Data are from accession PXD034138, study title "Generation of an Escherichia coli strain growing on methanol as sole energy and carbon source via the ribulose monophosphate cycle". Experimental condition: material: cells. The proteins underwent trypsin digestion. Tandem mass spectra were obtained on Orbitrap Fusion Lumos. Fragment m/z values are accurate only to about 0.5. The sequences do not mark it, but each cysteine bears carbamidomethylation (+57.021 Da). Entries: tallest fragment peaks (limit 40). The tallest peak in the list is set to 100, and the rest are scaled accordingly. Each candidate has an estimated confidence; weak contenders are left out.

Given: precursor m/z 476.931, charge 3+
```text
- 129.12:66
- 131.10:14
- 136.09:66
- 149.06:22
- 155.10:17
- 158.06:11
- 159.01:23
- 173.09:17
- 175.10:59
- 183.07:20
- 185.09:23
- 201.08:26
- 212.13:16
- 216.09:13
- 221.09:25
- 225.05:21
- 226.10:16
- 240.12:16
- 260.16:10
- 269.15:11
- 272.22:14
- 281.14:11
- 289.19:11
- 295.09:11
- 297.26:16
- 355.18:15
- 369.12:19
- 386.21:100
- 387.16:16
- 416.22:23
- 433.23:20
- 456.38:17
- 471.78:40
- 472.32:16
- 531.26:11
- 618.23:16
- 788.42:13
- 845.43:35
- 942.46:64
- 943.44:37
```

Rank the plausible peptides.
ISATNPGGLSDKLR - confident, 99%

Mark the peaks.
942.46 = y9; 175.10 = y1; 471.78 = y9 2+; 943.44 = y9 iso1; 845.43 = y8; 201.08 = b2; 416.22 = y3; 183.07 = b2-H2O; 173.09 = a2; 618.23 = y5; 355.18 = b4-H2O; 272.22 = b3; 788.42 = y7; 158.06 = y1-NH3; 531.26 = y4

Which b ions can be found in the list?
b2 and b3.

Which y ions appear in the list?
y1, y3, y4, y5, y7, y8 and y9.